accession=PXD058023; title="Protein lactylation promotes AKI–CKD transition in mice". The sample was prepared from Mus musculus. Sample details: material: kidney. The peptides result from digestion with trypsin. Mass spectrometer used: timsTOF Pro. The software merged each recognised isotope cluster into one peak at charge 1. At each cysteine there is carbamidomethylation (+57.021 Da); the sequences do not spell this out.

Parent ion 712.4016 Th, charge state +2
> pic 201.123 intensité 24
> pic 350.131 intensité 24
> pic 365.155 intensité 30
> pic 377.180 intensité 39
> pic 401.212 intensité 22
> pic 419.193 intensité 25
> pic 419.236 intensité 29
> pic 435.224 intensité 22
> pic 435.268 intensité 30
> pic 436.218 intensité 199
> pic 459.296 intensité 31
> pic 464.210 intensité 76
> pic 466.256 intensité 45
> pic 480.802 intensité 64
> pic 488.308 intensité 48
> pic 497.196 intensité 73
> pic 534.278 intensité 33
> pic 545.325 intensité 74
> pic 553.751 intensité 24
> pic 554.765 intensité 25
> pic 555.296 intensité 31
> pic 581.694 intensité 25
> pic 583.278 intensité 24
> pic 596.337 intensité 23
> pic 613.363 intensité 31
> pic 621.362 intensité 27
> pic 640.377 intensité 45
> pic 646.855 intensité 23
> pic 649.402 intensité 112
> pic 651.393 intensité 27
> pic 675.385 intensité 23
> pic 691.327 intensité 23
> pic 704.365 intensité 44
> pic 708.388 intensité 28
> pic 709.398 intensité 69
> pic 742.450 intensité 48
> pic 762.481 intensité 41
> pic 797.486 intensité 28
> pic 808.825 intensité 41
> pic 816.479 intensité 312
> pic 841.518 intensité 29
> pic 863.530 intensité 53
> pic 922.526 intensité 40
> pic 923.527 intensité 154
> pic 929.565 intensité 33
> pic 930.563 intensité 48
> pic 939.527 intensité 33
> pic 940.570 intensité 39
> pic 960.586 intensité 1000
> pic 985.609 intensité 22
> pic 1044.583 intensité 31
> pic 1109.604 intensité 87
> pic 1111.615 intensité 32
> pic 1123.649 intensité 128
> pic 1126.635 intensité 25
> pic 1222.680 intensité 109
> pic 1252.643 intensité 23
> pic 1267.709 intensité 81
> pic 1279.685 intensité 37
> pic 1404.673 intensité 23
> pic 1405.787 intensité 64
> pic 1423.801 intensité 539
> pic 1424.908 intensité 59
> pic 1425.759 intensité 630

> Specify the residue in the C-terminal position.
R, arginine.

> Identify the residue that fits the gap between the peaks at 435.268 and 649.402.
gap=214.134; residue=lysine (K) with hydroxyisobutyrylation; residue mass=214.132

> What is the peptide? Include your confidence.
- GVSGYPTLK(+86.04)IFR [90%]

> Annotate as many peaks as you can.
y3 = 435.268, y4 = 649.402, y5 = 762.481, y6 = 863.530, y7 = 960.586, y7^2+ = 480.802, y8 = 1123.649, y10 = 1267.709, b5 = 464.210, y11-17^2+ = 675.385, a5 = 436.218, internal-GYPT = 419.193

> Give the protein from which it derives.
Protein disulfide-isomerase A3 (Pdia3, P27773), residues 96 to 107.